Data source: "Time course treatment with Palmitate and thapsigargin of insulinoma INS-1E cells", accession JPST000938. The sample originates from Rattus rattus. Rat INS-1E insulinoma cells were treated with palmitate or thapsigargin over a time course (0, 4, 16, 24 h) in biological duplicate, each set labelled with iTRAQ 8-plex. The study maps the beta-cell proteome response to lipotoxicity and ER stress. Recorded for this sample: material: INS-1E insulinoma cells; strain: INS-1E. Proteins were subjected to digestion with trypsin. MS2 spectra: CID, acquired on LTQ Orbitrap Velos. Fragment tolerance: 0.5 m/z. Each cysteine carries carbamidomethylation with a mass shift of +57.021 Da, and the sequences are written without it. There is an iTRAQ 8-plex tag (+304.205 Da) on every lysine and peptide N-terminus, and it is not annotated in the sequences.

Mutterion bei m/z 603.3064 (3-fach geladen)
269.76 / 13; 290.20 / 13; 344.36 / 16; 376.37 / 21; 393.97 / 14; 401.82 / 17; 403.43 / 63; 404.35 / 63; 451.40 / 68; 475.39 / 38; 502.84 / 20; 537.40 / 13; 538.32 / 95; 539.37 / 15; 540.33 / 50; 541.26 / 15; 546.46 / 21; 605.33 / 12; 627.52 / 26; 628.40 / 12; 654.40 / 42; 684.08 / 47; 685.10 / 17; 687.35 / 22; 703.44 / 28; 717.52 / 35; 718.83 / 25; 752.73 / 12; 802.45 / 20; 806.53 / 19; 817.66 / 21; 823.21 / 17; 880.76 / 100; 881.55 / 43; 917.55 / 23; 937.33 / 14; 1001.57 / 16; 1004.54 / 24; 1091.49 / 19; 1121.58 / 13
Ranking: {"VAELSSDDFHLDR": "confident, 99%"}
PTMs: only the fixed ones | Formula: C71[13C]7H122N21[15N]O27 | Calculated mass: 1806.9055 Da | Mass error: -4.5 ppm | Matched intensity: 45% | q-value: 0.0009 | Protein match: Golgi apparatus protein 1 (Glg1, Q62638) | Residues: 290-302 | Precursor neutral mass: 1806.897 Da
Fragment assignments: 290.20 = y2; 344.36 = y5^2; 376.37 = a1; 401.82 = y6^2; 403.43 = y3; 404.35 = b1; 475.39 = b2; 502.84 = y8^2; 537.40 = y9-H2O^2; 540.33 = y4; 541.26 = y4 M+1; 546.46 = y9^2; 687.35 = y5; 717.52 = b4; 802.45 = y6; 817.66 = b12^2; 917.55 = y7; 1004.54 = y8; 1091.49 = y9; 1121.58 = b8